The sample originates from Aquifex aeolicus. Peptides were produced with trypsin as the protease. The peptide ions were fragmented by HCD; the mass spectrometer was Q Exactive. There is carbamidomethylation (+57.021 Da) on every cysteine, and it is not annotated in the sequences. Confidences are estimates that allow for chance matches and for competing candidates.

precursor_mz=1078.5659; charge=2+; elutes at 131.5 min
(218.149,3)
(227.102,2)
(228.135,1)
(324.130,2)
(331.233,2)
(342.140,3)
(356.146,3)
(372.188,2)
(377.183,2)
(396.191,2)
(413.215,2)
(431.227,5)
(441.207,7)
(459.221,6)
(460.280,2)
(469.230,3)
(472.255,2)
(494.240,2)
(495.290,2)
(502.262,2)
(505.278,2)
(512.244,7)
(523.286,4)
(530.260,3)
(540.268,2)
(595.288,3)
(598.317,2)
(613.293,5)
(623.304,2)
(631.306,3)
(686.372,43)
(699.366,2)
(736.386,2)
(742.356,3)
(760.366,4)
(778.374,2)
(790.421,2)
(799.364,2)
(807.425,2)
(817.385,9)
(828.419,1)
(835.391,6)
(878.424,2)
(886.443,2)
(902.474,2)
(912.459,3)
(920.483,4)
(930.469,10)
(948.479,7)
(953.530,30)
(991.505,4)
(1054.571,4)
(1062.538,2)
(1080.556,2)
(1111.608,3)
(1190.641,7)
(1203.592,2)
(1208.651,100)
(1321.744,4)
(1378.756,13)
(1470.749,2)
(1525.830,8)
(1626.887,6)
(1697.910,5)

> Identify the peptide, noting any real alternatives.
{"SAGSGVATFGIPGTPGIPEEIAK": "99%"}

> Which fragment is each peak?
218.149 y2, 227.102 internal-PE, 228.135 internal-GVA, 331.233 y3, 342.140 b5-H2O, 356.146 internal-PEE, 377.183 internal-ATFG, 431.227 a6, 441.207 b6-H2O, 459.221 b6, 460.280 y4, 469.230 internal-IPEE, 502.262 a7, 512.244 b7-H2O, 523.286 internal-PGTPGI, 530.260 b7, 540.268 internal-PEEIA, 613.293 b8-H2O, 623.304 internal-PGIPEE, 631.306 b8, 686.372 y6, 760.366 b9-H2O, 778.374 b9, 817.385 b10-H2O, 835.391 b10, 920.483 a11, 930.469 b11-H2O, 948.479 b11, 953.530 y9, 1054.571 y10, 1111.608 y11, 1190.641 y12-H2O, 1203.592 b14, 1208.651 y12, 1321.744 y13, 1378.756 y14, 1470.749 b17, 1525.830 y15, 1626.887 y16, 1697.910 y17